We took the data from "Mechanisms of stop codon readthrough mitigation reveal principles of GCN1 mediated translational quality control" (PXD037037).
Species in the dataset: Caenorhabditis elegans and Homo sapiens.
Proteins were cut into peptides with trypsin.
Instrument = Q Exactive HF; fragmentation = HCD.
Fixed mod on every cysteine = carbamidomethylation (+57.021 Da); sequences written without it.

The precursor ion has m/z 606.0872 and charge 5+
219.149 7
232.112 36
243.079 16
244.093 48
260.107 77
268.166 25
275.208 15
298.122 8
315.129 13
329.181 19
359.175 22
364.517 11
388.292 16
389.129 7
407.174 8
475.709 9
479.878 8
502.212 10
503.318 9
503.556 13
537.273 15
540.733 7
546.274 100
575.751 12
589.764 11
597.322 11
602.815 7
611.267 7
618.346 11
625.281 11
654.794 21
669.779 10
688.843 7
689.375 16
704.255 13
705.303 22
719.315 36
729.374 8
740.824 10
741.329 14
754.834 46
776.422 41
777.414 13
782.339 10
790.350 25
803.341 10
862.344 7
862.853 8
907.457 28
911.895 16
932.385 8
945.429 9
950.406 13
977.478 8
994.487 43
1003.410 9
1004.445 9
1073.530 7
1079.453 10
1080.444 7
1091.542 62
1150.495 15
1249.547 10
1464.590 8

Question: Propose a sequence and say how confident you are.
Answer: VCVFGDQHHLDEAAAGDIPSMSADDLKK, probability 99%

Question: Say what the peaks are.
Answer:
- a2, 232.112
- int(DQ), 244.093
- b2, 260.107
- y2, 275.208
- int(AAGD), 315.129
- b3, 359.175
- y10^3, 364.517
- y3, 388.292
- int(SADD), 389.129
- int(CVF), 407.174
- b12^3, 479.878
- y4, 503.318
- b13^3, 503.556
- y10-H2O^2, 537.273
- b9^2, 540.733
- y10^2, 546.274
- y11^2, 602.815
- y5, 618.346
- b11^2, 654.794
- y13^2, 688.843
- b12^2, 719.315
- b13^2, 754.834
- y7, 776.422
- b14^2, 790.350
- y8, 907.457
- b17^2, 911.895
- y9, 994.487
- y10-H2O, 1073.530
- y10, 1091.542

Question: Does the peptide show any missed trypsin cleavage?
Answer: No cut occurred after K27, so the count is 1.